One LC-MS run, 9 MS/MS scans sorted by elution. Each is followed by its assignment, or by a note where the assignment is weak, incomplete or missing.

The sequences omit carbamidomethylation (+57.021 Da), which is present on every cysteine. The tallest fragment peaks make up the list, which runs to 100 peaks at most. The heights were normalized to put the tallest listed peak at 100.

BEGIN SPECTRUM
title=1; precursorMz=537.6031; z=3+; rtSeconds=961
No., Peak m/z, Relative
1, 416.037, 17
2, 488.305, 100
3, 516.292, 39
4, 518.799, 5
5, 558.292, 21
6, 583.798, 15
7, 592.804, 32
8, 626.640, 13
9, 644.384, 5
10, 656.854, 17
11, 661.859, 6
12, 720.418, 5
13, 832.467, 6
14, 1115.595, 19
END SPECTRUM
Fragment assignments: 516.292 y4, 558.292 y10^2+, 592.804 y11-H3PO4^2+, 644.384 y5, 656.854 y12-H3PO4^2+, 832.467 y7, 1115.595 y10
Match: VTKS[+79.9663]PGETSKPRPF
Conf.: 0.90
Next best: n/a
Cleavages seen: 4 of 13 | Species: Homo sapiens | Measured neutral mass: 1609.787 Da | Cleavage: one end was not made by the enzyme

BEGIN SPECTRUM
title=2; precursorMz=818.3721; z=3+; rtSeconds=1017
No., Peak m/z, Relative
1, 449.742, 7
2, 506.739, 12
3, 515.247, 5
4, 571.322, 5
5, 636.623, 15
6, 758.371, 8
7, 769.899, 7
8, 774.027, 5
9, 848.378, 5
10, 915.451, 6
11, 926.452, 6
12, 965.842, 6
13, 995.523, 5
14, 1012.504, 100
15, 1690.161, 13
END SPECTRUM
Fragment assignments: 515.247 b5, 571.322 y5, 758.371 b8, 915.451 y8, 926.452 b10-H3PO4, 1012.504 y9
Match: AGKEESGVS[+79.9663]VSNSQPTNESHSIK as its M+1 isotope
Conf.: 0.40
Next best: AGKEESGVSVS[+79.9663]NSQPTNESHSIK as its M+1 isotope (prob. 0.20); AGKEESGVSVSNS[+79.9663]QPTNESHSIK as its M+1 isotope (prob. 0.15); AGKEES[+79.9663]GVSVSNSQPTNESHSIK as its M+1 isotope (prob. 0.05); none of these (prob. 0.20)
The fragments leave the site open.
Species: Homo sapiens | Measured neutral mass: 2452.094 Da (M+1 peak)

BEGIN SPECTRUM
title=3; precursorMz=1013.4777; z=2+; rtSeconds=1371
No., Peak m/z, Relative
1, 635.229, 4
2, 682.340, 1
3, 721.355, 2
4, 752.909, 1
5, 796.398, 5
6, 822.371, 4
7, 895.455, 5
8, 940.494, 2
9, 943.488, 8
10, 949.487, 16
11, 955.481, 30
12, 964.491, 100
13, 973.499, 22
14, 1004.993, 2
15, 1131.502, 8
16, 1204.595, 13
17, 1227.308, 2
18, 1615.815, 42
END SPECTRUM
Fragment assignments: 796.398 y8, 822.371 b7, 895.455 y9, 964.491 parent-H3PO4^2+, 1131.502 b10, 1204.595 y12, 1615.815 y16
Match: RSS[+79.9663]PSARPPDVPGQQPQAA
Conf.: 0.50
Next best: none of these (prob. 0.50)
Measured neutral mass: 2024.941 Da

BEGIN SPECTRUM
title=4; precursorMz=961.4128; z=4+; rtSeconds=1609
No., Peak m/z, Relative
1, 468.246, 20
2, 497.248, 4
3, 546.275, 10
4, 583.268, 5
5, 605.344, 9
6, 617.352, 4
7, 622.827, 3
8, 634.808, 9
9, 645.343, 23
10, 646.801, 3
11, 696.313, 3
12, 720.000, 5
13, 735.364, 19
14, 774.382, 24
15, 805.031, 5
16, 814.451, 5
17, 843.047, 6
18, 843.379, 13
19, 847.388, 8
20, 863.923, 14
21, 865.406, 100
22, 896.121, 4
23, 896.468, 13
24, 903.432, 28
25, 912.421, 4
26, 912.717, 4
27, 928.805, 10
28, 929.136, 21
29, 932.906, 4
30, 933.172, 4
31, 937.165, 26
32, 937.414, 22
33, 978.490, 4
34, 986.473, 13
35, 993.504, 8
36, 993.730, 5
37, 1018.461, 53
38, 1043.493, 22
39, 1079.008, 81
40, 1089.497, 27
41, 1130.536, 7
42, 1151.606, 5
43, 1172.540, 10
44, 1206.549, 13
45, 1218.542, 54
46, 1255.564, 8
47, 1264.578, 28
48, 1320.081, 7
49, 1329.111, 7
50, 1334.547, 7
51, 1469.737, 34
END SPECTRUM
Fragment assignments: 546.275 b4, 605.344 internal PEIHK, 617.352 a5, 645.343 b5, 774.382 b6, 847.388 y8-H3PO4, 903.432 b7, 1018.461 b8, 1089.497 b9, 1206.549 y22-H3PO4^2+, 1218.542 b10, 1255.564 y22^2+
Match: FRNQVEEDAEDSGEADDEEKPEIHKPGQN[+0.9840]S[+79.9663]FSK
Conf.: 0.60
Next best: FRNQVEEDAEDSGEADDEEKPEIHKPGQ[+0.9840]NS[+79.9663]FSK (prob. 0.15); FRNQVEEDAEDS[+79.9663]GEADDEEKPEIHKPGQNSFSK as its M+1 isotope (prob. 0.05); none of these (prob. 0.20)
Species: Homo sapiens | Measured neutral mass: 3841.622 Da

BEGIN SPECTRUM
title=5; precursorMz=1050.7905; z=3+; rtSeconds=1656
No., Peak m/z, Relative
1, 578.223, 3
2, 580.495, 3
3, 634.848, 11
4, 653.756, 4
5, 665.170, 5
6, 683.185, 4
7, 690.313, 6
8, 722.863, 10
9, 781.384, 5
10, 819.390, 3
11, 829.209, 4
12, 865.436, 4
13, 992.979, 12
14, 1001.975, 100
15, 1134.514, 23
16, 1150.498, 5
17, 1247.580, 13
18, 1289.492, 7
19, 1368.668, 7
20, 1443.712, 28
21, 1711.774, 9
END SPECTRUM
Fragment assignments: 665.170 b6-H2O, 683.185 b6, 690.313 y6, 1134.514 y11, 1247.580 y12, 1443.712 y14
Match: SHM[+15.9949]SGS[+79.9663]PGPGGSNTAPSTPVIGGSDKPGMEEK as its M+1 isotope
Conf.: 0.30
Next best: SHM[+15.9949]S[+79.9663]GSPGPGGSNTAPSTPVIGGSDKPGMEEK as its M+1 isotope (prob. 0.15); S[+79.9663]HM[+15.9949]SGSPGPGGSNTAPSTPVIGGSDKPGMEEK as its M+1 isotope (prob. 0.05); none of these (prob. 0.50)
The fragments leave the site open.
Measured neutral mass: 3149.350 Da (M+1 peak)

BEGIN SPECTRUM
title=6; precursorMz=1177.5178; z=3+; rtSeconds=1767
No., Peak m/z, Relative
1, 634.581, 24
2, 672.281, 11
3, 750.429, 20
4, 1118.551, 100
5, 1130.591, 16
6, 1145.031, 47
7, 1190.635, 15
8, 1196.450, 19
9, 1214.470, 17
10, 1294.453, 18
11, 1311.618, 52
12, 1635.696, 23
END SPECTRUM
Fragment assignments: 750.429 y6, 1118.551 y21^2+, 1190.635 y11, 1196.450 b11-H3PO4, 1294.453 b11, 1311.618 y24^2+, 1635.696 b30^2+
Match: HSSVS[+79.9663]DSQPCEPPSVGTEYSQGASPQPQHQLK as its M+1 isotope
Conf.: 0.15
Next best: HS[+79.9663]SVSDSQPCEPPSVGTEYSQGASPQPQHQLK as its M+1 isotope (prob. 0.15); HSS[+79.9663]VSDSQPCEPPSVGTEYSQGASPQPQHQLK as its M+1 isotope (prob. 0.15); HSSVSDS[+79.9663]QPCEPPSVGTEYSQGASPQPQHQLK as its M+1 isotope (prob. 0.10); none of these (prob. 0.45)
The fragments leave the site open.
Measured neutral mass: 3529.532 Da (M+1 peak)

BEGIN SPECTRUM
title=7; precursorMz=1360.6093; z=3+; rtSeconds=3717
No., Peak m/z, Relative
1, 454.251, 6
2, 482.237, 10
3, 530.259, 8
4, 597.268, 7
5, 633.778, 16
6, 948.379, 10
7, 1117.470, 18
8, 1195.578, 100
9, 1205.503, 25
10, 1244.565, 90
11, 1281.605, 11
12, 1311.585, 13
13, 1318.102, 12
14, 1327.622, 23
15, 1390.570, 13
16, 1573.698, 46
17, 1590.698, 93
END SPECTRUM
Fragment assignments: 597.268 internal PGPMVD, 948.379 b9, 1195.578 y24-H3PO4^2+, 1205.503 b12, 1244.565 y24^2+, 1390.570 b14, 1573.698 b16-NH3, 1590.698 b16
Match: HSSEESGYASVAGQSLPGPMVDQS[+79.9663]PSVSTSFGLSAMSPTK as its M+2 isotope
Conf.: 0.20
Next best: HSSEESGYASVAGQSLPGPMVDQSPSVS[+79.9663]TSFGLSAMSPTK as its M+2 isotope (prob. 0.10); HSSEESGYASVAGQSLPGPMVDQSPSVSTSFGLSAMS[+79.9663]PTK as its M+2 isotope (prob. 0.10); HSSEESGYASVAGQSLPGPMVDQSPS[+79.9663]VSTSFGLSAMSPTK as its M+2 isotope (prob. 0.05); none of these (prob. 0.55)
The fragments leave the site open.
Measured neutral mass: 4078.806 Da (M+2 peak)

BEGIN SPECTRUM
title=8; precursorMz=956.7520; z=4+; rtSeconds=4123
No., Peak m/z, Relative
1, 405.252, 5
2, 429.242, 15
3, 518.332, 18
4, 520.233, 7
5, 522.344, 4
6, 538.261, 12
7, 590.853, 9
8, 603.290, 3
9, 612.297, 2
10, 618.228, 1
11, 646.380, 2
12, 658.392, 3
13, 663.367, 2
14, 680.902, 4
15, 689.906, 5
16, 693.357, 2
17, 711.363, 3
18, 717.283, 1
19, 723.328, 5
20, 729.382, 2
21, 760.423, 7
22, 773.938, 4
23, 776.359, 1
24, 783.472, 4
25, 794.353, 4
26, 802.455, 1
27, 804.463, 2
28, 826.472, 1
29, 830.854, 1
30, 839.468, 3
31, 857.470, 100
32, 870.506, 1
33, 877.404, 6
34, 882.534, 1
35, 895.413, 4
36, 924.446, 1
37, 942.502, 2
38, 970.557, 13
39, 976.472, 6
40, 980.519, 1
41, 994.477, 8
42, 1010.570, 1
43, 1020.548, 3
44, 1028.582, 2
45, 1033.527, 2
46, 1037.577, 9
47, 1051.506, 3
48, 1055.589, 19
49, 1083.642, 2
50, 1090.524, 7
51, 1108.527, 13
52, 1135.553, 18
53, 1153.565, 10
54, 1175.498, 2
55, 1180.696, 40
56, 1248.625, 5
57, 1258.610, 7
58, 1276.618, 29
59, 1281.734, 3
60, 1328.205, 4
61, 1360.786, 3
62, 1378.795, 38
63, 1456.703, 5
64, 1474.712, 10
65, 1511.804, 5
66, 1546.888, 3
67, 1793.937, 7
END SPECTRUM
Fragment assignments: -
Match: not identified
Measured neutral mass: 3822.979 Da

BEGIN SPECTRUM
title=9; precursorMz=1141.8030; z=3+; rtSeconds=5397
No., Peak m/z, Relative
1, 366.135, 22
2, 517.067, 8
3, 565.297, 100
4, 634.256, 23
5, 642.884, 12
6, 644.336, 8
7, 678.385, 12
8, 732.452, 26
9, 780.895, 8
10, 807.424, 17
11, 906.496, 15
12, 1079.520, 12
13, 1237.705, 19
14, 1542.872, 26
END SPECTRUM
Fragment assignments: 565.297 y5, 678.385 y6, 807.424 y7, 906.496 y8
Match: DYNDLFDGDDM[+15.9949]S[+79.9663]NAGDFLNDNAVEIPSFSK as its M+2 isotope
Conf.: 0.30
Next best: DY[+79.9663]NDLFDGDDM[+15.9949]SNAGDFLNDNAVEIPSFSK as its M+2 isotope (prob. 0.25); none of these (prob. 0.45)
The fragments leave the site open.
Measured neutral mass: 3422.387 Da (M+2 peak)

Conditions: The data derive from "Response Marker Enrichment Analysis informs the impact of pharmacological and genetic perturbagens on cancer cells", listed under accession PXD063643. The sample was prepared from Homo sapiens. Conditions of this sample: strain: HL-60; material: acute myeloid leukaemia cell line cells; health: acute myeloid leukaemia; treatment: cytarabine; dose: 2 µM; time: 2 h; extract: phosphopeptide enrichment (TiO2). Protease for the digest: trypsin. The experiment used Q Exactive as its mass spectrometer.